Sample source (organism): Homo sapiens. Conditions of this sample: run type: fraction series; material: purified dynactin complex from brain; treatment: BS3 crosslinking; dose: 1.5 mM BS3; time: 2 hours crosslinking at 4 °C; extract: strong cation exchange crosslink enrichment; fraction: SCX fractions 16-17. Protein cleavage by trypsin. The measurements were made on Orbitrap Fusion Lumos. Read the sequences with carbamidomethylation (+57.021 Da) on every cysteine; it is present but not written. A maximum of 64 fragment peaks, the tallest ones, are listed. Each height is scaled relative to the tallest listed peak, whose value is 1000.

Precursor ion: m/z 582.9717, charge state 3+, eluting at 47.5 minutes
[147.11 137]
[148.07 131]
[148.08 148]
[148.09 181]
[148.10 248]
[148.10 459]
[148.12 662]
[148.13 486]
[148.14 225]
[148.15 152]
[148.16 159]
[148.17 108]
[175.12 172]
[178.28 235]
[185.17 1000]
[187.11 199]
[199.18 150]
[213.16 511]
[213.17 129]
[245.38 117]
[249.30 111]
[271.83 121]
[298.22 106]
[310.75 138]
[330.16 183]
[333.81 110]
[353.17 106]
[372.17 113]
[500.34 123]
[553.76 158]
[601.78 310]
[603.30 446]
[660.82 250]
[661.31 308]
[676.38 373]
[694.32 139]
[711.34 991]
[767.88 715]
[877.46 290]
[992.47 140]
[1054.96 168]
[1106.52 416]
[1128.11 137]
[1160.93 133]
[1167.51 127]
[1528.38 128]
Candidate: VLITDVNDNSPRFEK
P(correct): 0.99
PTMs: none
Monoisotopic mass: 1745.8948 Da
Mass error: -0.9 ppm
Explained intensity: 50%
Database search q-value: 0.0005
Species: Homo sapiens
Measured neutral mass: 1745.893 Da
Order not shown by the fragments: V1-L2, N9-S10, P11-E14
Marked peaks:
* 147.11 = y1
* 185.17 = a2
* 213.16 = b2
* 330.16 = int ITD
* 553.76 = y9++
* 603.30 = y10++
* 660.82 = y11++
* 661.31 = y11++ 13C
* 676.38 = y5
* 711.34 = y12++
* 767.88 = y13++
* 877.46 = y7
* 992.47 = y8
* 1106.52 = y9